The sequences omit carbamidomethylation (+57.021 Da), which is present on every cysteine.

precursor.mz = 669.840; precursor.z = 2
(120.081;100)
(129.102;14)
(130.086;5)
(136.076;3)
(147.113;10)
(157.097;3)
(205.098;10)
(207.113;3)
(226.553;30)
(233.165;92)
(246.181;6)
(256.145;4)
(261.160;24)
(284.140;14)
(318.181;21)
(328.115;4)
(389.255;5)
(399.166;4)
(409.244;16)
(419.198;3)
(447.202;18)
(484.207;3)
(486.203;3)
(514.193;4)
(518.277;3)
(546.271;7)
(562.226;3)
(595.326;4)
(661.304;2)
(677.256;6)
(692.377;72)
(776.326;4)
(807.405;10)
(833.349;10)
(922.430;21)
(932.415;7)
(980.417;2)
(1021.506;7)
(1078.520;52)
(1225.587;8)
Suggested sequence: LFGVDDPWYVK (secure)
Modified residues: none | Formula: C66H91N13O17 | Explained intensity: 87% | Cleavages seen: 10 of 10 | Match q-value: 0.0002 | Protein match: ABC transporter permease (CBS1_04835, A0ABX5QSH0) | Neutral mass: 1337.665 Da
Fragment annotation:
(120.081;100) [imm. F]
(129.102;14) [y1-H2O]
(130.086;5) [y1-NH3]
(136.076;3) [imm. Y]
(147.113;10) [y1]
(157.097;3) [internal-GV]
(205.098;10) [internal-FG]
(207.113;3) [?]
(226.553;30) [?]
(233.165;92) [a2]
(246.181;6) [y2]
(256.145;4) [internal-PW-CO]
(261.160;24) [b2]
(284.140;14) [internal-PW]
(318.181;21) [b3]
(328.115;4) [internal-DDP]
(389.255;5) [?]
(399.166;4) [internal-DPW]
(409.244;16) [y3]
(419.198;3) [?]
(447.202;18) [internal-PWY]
(484.207;3) [?]
(486.203;3) [?]
(514.193;4) [internal-DDPW]
(518.277;3) [?]
(546.271;7) [internal-PWYV]
(562.226;3) [internal-DPWY]
(595.326;4) [y4]
(661.304;2) [?]
(677.256;6) [?]
(692.377;72) [y5]
(776.326;4) [?]
(807.405;10) [y6]
(833.349;10) [?]
(922.430;21) [y7]
(932.415;7) [?]
(980.417;2) [?]
(1021.506;7) [y8]
(1078.520;52) [y9]
(1225.587;8) [y10]

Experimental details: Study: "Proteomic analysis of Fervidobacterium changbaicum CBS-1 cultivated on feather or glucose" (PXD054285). Source species: Fervidobacterium changbaicum. For digestion, trypsin was used. For these measurements the instrument was Orbitrap Exploris 480.